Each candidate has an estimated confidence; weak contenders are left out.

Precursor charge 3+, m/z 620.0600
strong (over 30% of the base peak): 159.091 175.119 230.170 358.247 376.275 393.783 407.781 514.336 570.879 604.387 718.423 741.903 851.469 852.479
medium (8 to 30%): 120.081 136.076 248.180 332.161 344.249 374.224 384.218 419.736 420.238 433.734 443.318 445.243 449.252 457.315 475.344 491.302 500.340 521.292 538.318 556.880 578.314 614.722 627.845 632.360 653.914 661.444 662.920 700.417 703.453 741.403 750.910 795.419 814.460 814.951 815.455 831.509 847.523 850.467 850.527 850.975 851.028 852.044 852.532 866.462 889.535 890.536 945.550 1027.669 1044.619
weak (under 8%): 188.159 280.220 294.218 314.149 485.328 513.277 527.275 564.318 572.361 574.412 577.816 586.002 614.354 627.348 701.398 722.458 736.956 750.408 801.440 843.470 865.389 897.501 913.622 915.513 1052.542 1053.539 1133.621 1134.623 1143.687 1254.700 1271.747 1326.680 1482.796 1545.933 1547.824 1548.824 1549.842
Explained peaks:
| m/z | ion |
|---|---|
| 175.119 | y1 |
| 718.423 | y6 |
| 831.509 | y7 |
| 945.550 | y8 |
| 1044.619 | y9 |
| 1143.687 | y10 |
| 1271.747 | y11 |
| 294.218 | b1^2 |
| 358.247 | b2^2 |
| 407.781 | b3^2 |
| 913.622 | b4 |
| 457.315 | b4^2 |
| 1027.669 | b5 |
| 514.336 | b5^2 |
| 570.879 | b6^2 |
| 662.920 | b8^2 |
| 700.417 | y6-H2O |
| 701.398 | y6-NH3 |
| 653.914 | b8-H2O^2 |
| 314.149 | internal-PSF-H2O |
| 332.161 | internal-PSF |
| 445.243 | internal-IPSF |
| 120.081 | immonium F |
| 230.170 | whole tag |
Peptide matches:
- [TMT6plex]-K[TMT6plex]QVVNIPSFIVR [secure]
PTMs: a TMT 6/10/11-plex tag on the N-terminus and a TMT 6/10/11-plex tag on K1 | Calculated mass: 1857.1606 Da | Mass error: -1.3 ppm | Intensity explained: 36% | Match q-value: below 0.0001
Probably mixed in: [TMT6plex]-IAASQNTVWSVVK[TMT6plex], charge 3, m/z 621.04; its peaks: y1 376.275, y2 475.344, b3 485.328, b4 572.361, y3 574.412, y4 661.444, b6 814.460, y5 847.523, b7 915.513

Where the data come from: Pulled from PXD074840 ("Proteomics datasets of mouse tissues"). The sample material stems from Mus musculus. Conditions of this sample: strain: C57BL/6N; sex: male and female mixed in TMT set. Digestion was done with trypsin. Instrument: Orbitrap Exploris 240, HCD.